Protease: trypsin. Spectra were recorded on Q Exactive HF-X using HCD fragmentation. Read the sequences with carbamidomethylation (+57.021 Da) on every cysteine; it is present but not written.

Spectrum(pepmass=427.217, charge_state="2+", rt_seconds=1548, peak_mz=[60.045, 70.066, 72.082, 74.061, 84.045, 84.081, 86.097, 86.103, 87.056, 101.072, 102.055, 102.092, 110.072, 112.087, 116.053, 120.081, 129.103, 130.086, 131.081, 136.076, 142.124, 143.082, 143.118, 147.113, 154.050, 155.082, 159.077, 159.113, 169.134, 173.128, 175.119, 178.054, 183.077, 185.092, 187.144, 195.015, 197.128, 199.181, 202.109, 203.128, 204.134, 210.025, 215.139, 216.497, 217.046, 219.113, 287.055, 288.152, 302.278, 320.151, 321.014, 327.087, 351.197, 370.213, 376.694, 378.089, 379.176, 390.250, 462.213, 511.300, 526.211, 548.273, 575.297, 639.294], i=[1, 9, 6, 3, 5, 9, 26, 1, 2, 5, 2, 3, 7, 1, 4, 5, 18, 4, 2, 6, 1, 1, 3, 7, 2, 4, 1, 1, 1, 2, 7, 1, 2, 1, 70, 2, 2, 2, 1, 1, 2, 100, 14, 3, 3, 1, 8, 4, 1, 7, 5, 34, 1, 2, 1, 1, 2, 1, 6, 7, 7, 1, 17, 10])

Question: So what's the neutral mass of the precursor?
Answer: Subtract 1.00728 from the m/z and multiply the result by 2: 852.419 Da.

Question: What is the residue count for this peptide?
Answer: Residues: 7.

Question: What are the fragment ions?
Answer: 175.119 (y1 +R) | 379.176 (y3 +M[+15.9949]G) | 526.211 (y4 +M[+15.9949]) | 639.294 (y5 +I) | 320.151 (y5^2+) | 376.694 (y6^2+ +I) | 215.139 (b2 +TI) | 462.213 (y4-CH4SO) | 575.297 (y5-CH4SO) | 288.152 (y5-CH4SO^2+) | 197.128 (b2-H2O) | 74.061 (a1) | 187.144 (a2) | 86.097 (immonium L/I) | 112.087 (immonium R-NH3)

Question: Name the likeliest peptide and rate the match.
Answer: TIIM[+15.9949]M[+15.9949]GR
How sure: 99%

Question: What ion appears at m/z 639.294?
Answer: mz=639.294; ion=y5; description=the last 5 residues (IMMGR), charge 1+

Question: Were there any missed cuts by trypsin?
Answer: The peptide contains none.

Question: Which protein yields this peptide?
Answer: EF2, translation elongation factor 2 (EF2, D7FZQ6), residues 473 to 479.